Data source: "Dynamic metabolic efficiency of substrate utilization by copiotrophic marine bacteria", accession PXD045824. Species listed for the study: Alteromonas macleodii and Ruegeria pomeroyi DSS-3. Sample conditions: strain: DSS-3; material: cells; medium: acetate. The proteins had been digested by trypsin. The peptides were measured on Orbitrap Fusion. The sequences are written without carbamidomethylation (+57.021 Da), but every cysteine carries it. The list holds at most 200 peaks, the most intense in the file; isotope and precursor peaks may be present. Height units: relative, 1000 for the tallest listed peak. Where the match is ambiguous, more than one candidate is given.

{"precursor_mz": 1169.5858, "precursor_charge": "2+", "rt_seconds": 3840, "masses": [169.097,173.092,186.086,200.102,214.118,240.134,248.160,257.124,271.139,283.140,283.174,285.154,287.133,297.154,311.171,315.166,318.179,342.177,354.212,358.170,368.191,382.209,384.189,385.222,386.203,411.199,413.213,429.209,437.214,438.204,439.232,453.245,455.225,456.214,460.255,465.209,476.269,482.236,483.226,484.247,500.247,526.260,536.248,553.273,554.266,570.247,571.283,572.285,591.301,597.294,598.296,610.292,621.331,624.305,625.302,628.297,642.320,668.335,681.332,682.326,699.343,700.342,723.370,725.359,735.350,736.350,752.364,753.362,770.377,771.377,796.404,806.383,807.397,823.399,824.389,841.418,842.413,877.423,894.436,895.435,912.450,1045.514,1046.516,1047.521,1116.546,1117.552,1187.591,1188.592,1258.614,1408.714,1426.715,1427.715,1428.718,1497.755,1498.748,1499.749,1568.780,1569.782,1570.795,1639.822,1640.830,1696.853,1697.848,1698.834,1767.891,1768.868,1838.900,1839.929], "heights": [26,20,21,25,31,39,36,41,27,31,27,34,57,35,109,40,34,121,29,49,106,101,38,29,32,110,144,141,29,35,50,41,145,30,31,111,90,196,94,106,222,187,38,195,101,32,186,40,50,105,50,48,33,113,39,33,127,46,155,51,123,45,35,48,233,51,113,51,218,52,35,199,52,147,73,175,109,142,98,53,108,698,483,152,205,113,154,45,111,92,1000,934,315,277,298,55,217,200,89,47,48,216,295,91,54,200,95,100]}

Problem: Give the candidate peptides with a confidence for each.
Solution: AATGQAAAGAAAPAAAAPAAAGSDDLTK (very strong, 99%)

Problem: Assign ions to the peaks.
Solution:
m/z 248.160: y2 +TK
m/z 476.269: y4 +DL
m/z 591.301: y5 +D
m/z 735.350: y7 +GS
m/z 806.383: y8 +A
m/z 877.423: y9 +A
m/z 1045.514: y11 +PA
m/z 1116.546: y12 +A
m/z 1187.591: y13 +A
m/z 1258.614: y14 +A
m/z 1426.715: y16 +PA
m/z 1497.755: y17 +A
m/z 1568.780: y18 +A
m/z 1639.822: y19 +A
m/z 1696.853: y20 +G
m/z 1767.891: y21 +A
m/z 1838.900: y22 +A
m/z 429.209: b5
m/z 500.247: b6 +A
m/z 571.283: b7 +A
m/z 642.320: b8 +A
m/z 699.343: b9 +G
m/z 770.377: b10 +A
m/z 841.418: b11 +A
m/z 912.450: b12 +A
m/z 1408.714: y16-H2O
m/z 283.140: b4-H2O
m/z 411.199: b5-H2O
m/z 482.236: b6-H2O
m/z 483.226: b6-NH3
m/z 553.273: b7-H2O
m/z 624.305: b8-H2O
m/z 681.332: b9-H2O
m/z 752.364: b10-H2O
m/z 823.399: b11-H2O
m/z 824.389: b11-NH3
m/z 894.436: b12-H2O
m/z 169.097: int AP
m/z 173.092: int AT
m/z 186.086: int GQ
m/z 200.102: int QA
m/z 214.118: int AAA
m/z 240.134: int AAP
m/z 257.124: int GQA
m/z 271.139: int QAA
m/z 285.154: int AAAA
m/z 287.133: int TGQ
m/z 311.171: int AAAP
m/z 342.177: int QAAA
m/z 358.170: int ATGQ
m/z 368.191: int PAAAG
m/z 382.209: int PAAAA
m/z 455.225: int PAAAGS
m/z 572.285: b7 13C
m/z 700.342: b9 13C
m/z 736.350: y7 13C
m/z 753.362: b10-H2O 13C
m/z 771.377: b10 13C
m/z 895.435: b12-H2O 13C
m/z 1046.516: y11 13C
m/z 1047.521: y11 13C2
m/z 1117.552: y12 13C
m/z 1188.592: y13 13C
m/z 1427.715: y16 13C
m/z 1428.718: y16 13C2
m/z 1498.748: y17 13C
m/z 1499.749: y17 13C2
m/z 1569.782: y18 13C
m/z 1570.795: y18 13C2
m/z 1640.830: y19 13C
m/z 1697.848: y20 13C